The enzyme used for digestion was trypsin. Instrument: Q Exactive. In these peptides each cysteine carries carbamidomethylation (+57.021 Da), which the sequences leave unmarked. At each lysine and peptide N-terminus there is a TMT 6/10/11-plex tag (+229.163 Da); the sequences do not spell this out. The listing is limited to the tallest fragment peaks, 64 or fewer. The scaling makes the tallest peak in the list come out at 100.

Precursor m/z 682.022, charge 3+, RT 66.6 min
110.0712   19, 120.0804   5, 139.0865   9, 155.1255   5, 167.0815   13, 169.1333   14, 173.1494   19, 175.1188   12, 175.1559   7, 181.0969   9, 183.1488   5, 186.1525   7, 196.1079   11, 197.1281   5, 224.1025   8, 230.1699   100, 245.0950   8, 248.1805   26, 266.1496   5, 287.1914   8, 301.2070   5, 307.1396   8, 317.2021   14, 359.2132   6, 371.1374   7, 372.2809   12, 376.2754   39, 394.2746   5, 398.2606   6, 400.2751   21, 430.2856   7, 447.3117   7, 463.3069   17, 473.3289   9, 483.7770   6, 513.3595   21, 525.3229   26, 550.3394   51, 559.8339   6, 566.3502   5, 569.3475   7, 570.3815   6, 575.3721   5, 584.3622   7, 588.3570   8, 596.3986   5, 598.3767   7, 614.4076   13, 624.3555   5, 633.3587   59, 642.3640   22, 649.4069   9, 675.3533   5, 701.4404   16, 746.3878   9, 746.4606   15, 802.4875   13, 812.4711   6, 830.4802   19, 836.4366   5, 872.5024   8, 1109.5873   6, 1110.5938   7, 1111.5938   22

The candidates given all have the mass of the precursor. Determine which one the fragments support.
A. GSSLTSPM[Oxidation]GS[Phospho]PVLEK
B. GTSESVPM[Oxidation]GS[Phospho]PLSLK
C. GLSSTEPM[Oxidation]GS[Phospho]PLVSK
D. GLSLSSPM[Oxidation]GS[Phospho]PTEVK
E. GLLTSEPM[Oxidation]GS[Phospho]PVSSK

Answer E: GLLTSEPM[Oxidation]GS[Phospho]PVSSK.

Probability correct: 0.99
Peaks accounted for: 230.17 tag ion | 287.19 b1 | 372.28 a2 | 376.28 y1 | 400.28 b2 | 463.31 y2 | 513.36 b3 | 550.34 y3 | 596.40 b4-H2O | 614.41 b4 | 649.41 y4 | 701.44 b5 | 746.46 y5 | 802.49 a6 | 812.47 b6-H2O | 830.48 b6 | 872.50 y7-H3PO4